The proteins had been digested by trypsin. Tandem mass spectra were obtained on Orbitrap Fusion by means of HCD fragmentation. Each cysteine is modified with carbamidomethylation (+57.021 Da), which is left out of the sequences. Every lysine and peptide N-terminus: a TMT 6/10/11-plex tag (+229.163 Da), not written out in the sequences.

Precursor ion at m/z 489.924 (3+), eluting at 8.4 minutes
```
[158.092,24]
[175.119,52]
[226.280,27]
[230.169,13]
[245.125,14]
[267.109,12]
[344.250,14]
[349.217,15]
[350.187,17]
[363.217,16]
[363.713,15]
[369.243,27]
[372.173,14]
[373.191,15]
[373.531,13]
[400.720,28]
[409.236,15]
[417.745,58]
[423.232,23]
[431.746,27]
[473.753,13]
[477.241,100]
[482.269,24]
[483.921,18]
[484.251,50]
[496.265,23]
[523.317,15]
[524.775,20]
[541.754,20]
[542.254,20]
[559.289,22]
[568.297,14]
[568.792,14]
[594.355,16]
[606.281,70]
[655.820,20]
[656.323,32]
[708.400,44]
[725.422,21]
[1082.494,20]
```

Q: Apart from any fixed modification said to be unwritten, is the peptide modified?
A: None.

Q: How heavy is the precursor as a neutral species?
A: Neutral mass: 1466.750 Da; formula: (m/z − 1.00728) × 3.

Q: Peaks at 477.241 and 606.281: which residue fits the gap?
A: The gap equals 129.040 and corresponds to glutamate (E), which has a residue mass of 129.043.

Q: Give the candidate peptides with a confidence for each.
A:
1. RPGANHEGSASR, probability 99%

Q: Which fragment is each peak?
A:
| m/z | ion |
|---|---|
| 158.09 | y1-NH3+ |
| 175.12 | y1+ |
| 230.17 | tag ion |
| 245.13 | y2-NH3+ |
| 267.11 | internal HE |
| 363.22 | b5++ |
| 372.17 | y7++ |
| 423.23 | b6-NH3++ |
| 431.75 | b6++ |
| 477.24 | y5+ |
| 483.92 | precursor-H2O+++ |
| 484.25 | precursor-NH3+++ |
| 496.27 | b7++ |
| 523.32 | b3-NH3+ |
| 524.78 | b8++ |
| 541.75 | y11++ |
| 542.25 | y11++ isotope |
| 559.29 | b9-H2O++ |
| 568.30 | b9++ |
| 594.36 | b4-NH3+ |
| 606.28 | y6+ |
| 708.40 | b5-NH3+ |
| 725.42 | b5+ |
| 1082.49 | y11+ |

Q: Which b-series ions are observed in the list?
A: b5, b6, b7, b8 and b9.

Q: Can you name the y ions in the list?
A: y1, y5, y6, y7 and y11.

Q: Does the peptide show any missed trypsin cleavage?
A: There are none.

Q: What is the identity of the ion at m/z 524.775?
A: The ion b8++ accounts for m/z 524.775: the first 8 residues (RPGANHEG), charge 2+.